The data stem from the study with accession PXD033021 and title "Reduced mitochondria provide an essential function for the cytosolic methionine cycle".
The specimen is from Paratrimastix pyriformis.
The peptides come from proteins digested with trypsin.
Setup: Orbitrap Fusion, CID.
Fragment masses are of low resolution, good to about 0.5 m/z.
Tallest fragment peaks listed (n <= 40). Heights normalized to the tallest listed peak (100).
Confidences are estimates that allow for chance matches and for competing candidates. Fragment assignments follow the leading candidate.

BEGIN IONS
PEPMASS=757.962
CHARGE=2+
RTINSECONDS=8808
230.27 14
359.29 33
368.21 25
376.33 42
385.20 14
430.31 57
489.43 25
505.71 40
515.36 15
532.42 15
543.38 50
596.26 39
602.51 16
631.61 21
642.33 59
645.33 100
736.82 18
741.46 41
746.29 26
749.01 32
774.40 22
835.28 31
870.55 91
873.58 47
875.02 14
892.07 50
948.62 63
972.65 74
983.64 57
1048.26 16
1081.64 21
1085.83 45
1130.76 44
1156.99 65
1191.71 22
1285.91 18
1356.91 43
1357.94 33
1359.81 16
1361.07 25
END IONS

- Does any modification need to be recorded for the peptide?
  The answer is yes: a TMT 6/10/11-plex tag on the N-terminus.

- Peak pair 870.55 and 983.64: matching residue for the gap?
  Subtraction gives 113.09, which matches the residue mass of leucine or isoleucine (L/I) (113.08).

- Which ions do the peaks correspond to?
  385.20,y3+ +PLR
532.42,y4+ +F
645.33,y5+ +L
774.40,y6+ +E
873.58,y7+ +V
972.65,y8+ +V
1085.83,y9+ +I
359.29,b1+ +(+229.16)-E
430.31,b2+ +A
543.38,b3+ +I
642.33,b4+ +V
741.46,b5+ +V
870.55,b6+ +E
983.64,b7+ +L
1130.76,b8+ +F
368.21,y3-NH3+
515.36,a3+ or y4-NH3+
749.01,prec-H2O++

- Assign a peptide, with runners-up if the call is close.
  {"(+229.16)-EAIVVELFPLR": "99%"}

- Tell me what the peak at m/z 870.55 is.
  The peak at m/z 870.55 comes from b6+, that is, the first 6 residues (EAIVVE), charge 1+.

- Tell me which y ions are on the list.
  y3, y4, y5, y6, y7, y8 and y9.